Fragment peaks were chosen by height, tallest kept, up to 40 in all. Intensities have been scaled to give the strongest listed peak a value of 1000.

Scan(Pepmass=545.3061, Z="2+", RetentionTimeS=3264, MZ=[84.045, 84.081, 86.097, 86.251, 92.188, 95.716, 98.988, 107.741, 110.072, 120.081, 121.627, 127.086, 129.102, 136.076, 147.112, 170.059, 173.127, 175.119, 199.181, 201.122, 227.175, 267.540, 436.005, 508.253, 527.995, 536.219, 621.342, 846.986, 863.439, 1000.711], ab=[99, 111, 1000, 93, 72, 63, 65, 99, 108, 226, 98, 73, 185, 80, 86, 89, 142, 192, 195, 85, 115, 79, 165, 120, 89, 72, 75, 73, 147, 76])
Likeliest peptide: ILNQLFGER (prob. 98%)
Monoisotopic mass: 1088.5978 Da | Precursor mass error: -0.2 ppm | Matched intensity: 52% | Bonds covered: 4 of 8 | From protein: Sulfite reductase [NADPH] subunit beta (ASPBRDRAFT_78793, A0A1L9U588) | Protein positions: 461-469 | Taxon: Aspergillus brasiliensis | Precursor neutral mass: 1088.598 Da | Order taken from the database: N3-Q4, F6-E8
Marked peaks: 84.045 imm. E-H2O, 86.097 imm. L/I, 120.081 imm. F, 175.119 y1, 199.181 a2, 227.175 b2, 508.253 y4, 621.342 y5, 863.439 y7

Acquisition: The sample was sourced from Aspergillus brasiliensis CBS 101740. Sample details: strain: CBS 101740; material: conidia; treatment: untreated control; dose: 0 J/cm2. Enzyme: trypsin. Acquisition instrument: Q Exactive HF.